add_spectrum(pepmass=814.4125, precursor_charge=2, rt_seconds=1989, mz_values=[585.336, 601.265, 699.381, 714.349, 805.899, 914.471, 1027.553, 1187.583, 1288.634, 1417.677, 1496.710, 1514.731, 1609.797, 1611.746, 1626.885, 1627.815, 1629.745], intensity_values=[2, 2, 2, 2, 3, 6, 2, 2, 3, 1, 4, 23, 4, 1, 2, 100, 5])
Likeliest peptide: IPETC[Carbamidomethyl]ITNNPEIAR
Confidence: confident, 99%
Elemental formula: C68H114N20O24S; Mass error: +4.2 ppm; Bonds covered: 8 of 13; Protein match: MvdD family ATP-grasp ribosomal peptide maturase (D1632_07820, A0A3M7L9R2); Protein's organism: Chryseobacterium nematophagum; Observed mass: 1626.810 Da
What each peak is: 585.336: y5 | 601.265: b5 | 699.381: y6 | 714.349: b6 | 805.899: precursor-17(2+) | 914.471: y8 | 1027.553: y9 | 1187.583: y10 | 1288.634: y11 | 1417.677: y12 | 1496.710: y13-18 | 1514.731: y13 | 1627.815: precursor

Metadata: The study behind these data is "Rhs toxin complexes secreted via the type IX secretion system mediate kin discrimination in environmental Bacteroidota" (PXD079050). Species sampled: Chryseobacterium nematophagum. Recorded for this sample: material: culture supernatant (secreted proteins); time: overnight culture; extract: TCA precipitation. enzyme=trypsin. The mass spectrometer used for acquisition was timsTOF HT.